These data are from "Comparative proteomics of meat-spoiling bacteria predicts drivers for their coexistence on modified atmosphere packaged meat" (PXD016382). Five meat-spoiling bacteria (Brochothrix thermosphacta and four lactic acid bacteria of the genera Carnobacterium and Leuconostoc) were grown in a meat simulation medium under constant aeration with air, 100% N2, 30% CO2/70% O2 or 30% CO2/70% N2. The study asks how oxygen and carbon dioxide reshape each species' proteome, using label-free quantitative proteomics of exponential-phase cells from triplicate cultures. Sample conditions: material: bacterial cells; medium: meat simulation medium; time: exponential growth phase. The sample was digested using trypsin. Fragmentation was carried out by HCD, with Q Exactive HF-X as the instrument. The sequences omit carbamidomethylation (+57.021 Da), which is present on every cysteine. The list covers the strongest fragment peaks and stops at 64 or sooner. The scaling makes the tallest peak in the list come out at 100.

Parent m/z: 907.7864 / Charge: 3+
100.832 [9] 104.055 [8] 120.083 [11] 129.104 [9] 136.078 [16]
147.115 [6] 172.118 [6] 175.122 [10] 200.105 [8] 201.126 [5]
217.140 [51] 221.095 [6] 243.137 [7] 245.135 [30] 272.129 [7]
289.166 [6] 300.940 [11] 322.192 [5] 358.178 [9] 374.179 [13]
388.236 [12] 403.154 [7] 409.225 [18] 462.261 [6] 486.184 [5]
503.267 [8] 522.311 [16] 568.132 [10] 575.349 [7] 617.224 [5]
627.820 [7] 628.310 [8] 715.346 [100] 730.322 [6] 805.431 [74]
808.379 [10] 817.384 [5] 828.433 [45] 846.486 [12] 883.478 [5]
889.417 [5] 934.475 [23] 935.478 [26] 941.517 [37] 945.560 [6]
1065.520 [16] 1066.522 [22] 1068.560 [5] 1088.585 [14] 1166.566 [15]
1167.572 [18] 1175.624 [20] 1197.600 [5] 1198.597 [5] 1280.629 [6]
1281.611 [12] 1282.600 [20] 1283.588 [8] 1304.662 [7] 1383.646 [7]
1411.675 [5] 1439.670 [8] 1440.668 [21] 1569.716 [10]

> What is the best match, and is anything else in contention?
AQGALKNEANAEGYESFIIPDDVGGR (confidence 0.99)

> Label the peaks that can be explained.
175.122 [y_1], 289.166 [y_3], 388.236 [y_4], 503.267 [y_5], 715.346 [y_7], 358.178 [y_7²⁺], 828.433 [y_8], 941.517 [y_9], 1088.585 [y_10], 1175.624 [y_11], 1304.662 [y_12], 200.105 [b_2], 883.478 [b_9], 1068.560 [b_11], 1197.600 [b_12], 627.820 [b_13²⁺], 817.384 [b_16²⁺], 1167.572 [b_22²⁺], 462.261 [y_9-H2O²⁺], 808.379 [b_16-H2O²⁺], 272.129 [internal DVG], 120.083 [imm F], 136.078 [imm Y], 1198.597 [b_12 M+1]

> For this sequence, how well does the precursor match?
Using the theoretical m/z of 907.7753, one obtains an error of +12.2 ppm.

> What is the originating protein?
Glucose-6-phosphate isomerase (pgi, A0AAW9K0W1, Carnobacterium maltaromaticum), residues 182 to 207.

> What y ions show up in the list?
y1, y3, y4, y5, y7, y8, y9, y10, y11 and y12.

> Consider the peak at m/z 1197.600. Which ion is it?
That peak, m/z 1197.600, is b_12: the first 12 residues (AQGALKNEANAE), charge 1+.